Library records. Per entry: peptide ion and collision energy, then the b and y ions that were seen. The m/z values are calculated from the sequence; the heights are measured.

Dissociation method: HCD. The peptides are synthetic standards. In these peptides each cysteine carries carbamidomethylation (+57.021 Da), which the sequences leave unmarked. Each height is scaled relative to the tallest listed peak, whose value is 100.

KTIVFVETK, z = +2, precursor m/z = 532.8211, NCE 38
1) [147.113, 37.0] (y1)
2) [230.150, 37.0] (b2)
3) [248.160, 100.0] (y2)
4) [343.234, 6.5] (b3)
5) [377.203, 45.6] (y3)
6) [442.302, 6.5] (b4)
7) [476.271, 47.8] (y4)
8) [589.371, 10.9] (b5)
9) [623.340, 60.9] (y5)
10) [688.439, 6.5] (b6)
11) [722.408, 45.6] (y6)
12) [817.482, 6.5] (b7)
13) [835.492, 32.6] (y7)
14) [918.529, 6.5] (b8)
15) [936.540, 28.3] (y8)

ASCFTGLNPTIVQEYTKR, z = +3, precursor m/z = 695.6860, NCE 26
1) [159.076, 5.0] (b2)
2) [175.119, 5.0] (y1)
3) [319.107, 14.0] (b3)
4) [466.175, 6.0] (b4)
5) [567.223, 5.0] (b5)
6) [617.843, 1.0] (y10++)
7) [624.245, 2.0] (b6)
8) [674.865, 100.0] (y11++)
9) [731.407, 15.0] (y12++)
10) [737.329, 14.0] (b7)
11) [759.917, 30.0] (y13++)
12) [810.441, 77.0] (y14++)
13) [883.975, 37.0] (y15++)
14) [963.991, 7.0] (y16++)
15) [1348.722, 21.0] (y11)

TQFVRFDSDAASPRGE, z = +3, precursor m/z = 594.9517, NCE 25
1) [229.622, 2.0] (y4++)
2) [230.114, 37.0] (b2)
3) [273.138, 3.0] (y5++)
4) [308.656, 2.0] (y6++)
5) [344.175, 1.0] (y7++)
6) [377.182, 4.0] (b3)
7) [447.727, 2.0] (b7++)
8) [458.236, 16.0] (y4)
9) [491.243, 2.0] (b8++)
10) [545.268, 24.0] (y5)
11) [548.757, 12.0] (b9++)
12) [584.275, 11.0] (b10++)
13) [616.305, 22.0] (y6)
14) [619.794, 3.0] (b11++)
15) [654.302, 7.0] (y12++)
16) [663.310, 2.0] (b12++)
17) [687.342, 9.0] (y7)
18) [703.837, 15.0] (y13++)
19) [777.371, 100.0] (y14++)
20) [802.369, 3.0] (y8)
21) [841.400, 3.0] (y15++)
22) [889.401, 3.0] (y9)
23) [894.447, 2.0] (b7)
24) [981.479, 1.0] (b8)
25) [1096.506, 4.0] (b9)
26) [1167.543, 2.0] (b10)

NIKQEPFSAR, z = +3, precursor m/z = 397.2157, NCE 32
1) [175.119, 34.0] (y1)
2) [242.648, 2.0] (b4++)
3) [246.156, 14.0] (y2)
4) [289.158, 21.0] (y5++)
5) [307.169, 2.0] (b5++)
6) [333.188, 100.0] (y3)
7) [356.229, 11.0] (b3)
8) [480.257, 70.0] (y4)
9) [484.288, 22.0] (b4)
10) [577.309, 66.0] (y5)
11) [613.330, 21.0] (b5)
12) [706.352, 4.0] (y6)
13) [710.383, 1.0] (b6)
14) [834.410, 3.0] (y7)

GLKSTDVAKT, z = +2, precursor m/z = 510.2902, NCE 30
1) [120.066, 100.0] (y1)
2) [171.113, 17.0] (b2)
3) [248.160, 60.0] (y2)
4) [299.208, 10.0] (b3)
5) [319.198, 20.0] (y3)
6) [386.240, 13.0] (b4)
7) [418.266, 20.0] (y4)
8) [425.237, 81.0] (y8++)
9) [481.779, 6.0] (y9++)
10) [602.314, 62.0] (b6)
11) [634.341, 15.0] (y6)
12) [701.383, 37.0] (b7)
13) [721.373, 94.0] (y7)
14) [772.420, 78.0] (b8)
15) [849.468, 41.0] (y8)
16) [900.515, 6.0] (b9)

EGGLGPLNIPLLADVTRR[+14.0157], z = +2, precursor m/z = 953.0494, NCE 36
1) [187.071, 5.0] (b2)
2) [189.135, 90.0] (y1)
3) [244.093, 23.0] (b3)
4) [414.198, 11.0] (b5)
5) [527.822, 53.0] (y9++)
6) [545.352, 80.0] (y4)
7) [584.364, 18.0] (y10++)
8) [624.335, 16.0] (b7)
9) [641.385, 12.0] (y11++)
10) [660.379, 4.0] (y5)
11) [731.416, 11.0] (y6)
12) [738.378, 21.0] (b8)
13) [746.454, 49.0] (y13++)
14) [774.965, 76.0] (y14++)
15) [831.507, 18.0] (y15++)
16) [844.500, 6.0] (y7)
17) [851.462, 21.0] (b9)
18) [860.017, 19.0] (y16++)
19) [888.528, 97.0] (y17++)
20) [1054.637, 100.0] (y9)
21) [1167.721, 6.0] (y10)
22) [1281.764, 5.0] (y11)
23) [1491.901, 4.0] (y13)

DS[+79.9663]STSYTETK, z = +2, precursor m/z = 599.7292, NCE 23
1) [147.113, 13.0] (y1)
2) [248.160, 39.0] (y2)
3) [283.033, 27.0] (b2)
4) [377.203, 15.0] (y3)
5) [458.717, 5.0] (y8++)
6) [471.112, 10.0] (b4)
7) [478.251, 50.0] (y4)
8) [558.144, 5.0] (b5)
9) [641.314, 50.0] (y5)
10) [728.346, 100.0] (y6)
11) [829.394, 61.0] (y7)
12) [916.426, 39.0] (y8)